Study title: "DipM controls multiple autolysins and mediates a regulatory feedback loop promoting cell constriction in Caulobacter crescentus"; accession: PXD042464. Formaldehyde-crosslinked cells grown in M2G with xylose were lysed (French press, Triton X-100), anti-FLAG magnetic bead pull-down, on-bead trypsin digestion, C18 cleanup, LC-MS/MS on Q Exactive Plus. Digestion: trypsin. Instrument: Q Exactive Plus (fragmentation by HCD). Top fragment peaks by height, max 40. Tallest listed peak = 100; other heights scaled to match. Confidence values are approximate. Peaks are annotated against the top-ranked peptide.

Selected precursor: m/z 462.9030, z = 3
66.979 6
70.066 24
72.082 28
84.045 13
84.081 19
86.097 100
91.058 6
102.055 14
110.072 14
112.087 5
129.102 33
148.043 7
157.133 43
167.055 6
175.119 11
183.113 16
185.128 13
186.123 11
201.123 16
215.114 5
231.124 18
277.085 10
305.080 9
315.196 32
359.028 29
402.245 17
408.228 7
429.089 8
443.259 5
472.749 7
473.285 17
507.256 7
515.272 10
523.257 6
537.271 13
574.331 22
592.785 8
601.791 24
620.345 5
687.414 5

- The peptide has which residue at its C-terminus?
  Residue: arginine (R).

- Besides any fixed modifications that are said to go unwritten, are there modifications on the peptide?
  No reportable modification.

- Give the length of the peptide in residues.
  It contains 12 residues.

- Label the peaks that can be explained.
  84.05 E-H2O immonium
86.10 L/I immonium
102.06 E immonium
112.09 R-NH3 immonium
157.13 a2
175.12 y1
185.13 b2
315.20 y5++
408.23 y7++
472.75 y8++
537.27 y9++
592.79 y10-H2O++
601.79 y10++

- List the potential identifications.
  ALEEEADGLRQR (confidence 99%)
Apparently also in the isolation window: EVGKHPDDGKVITAGLGR [z=4] - y4 402.25, y5 473.29, y6 574.33, y7 687.41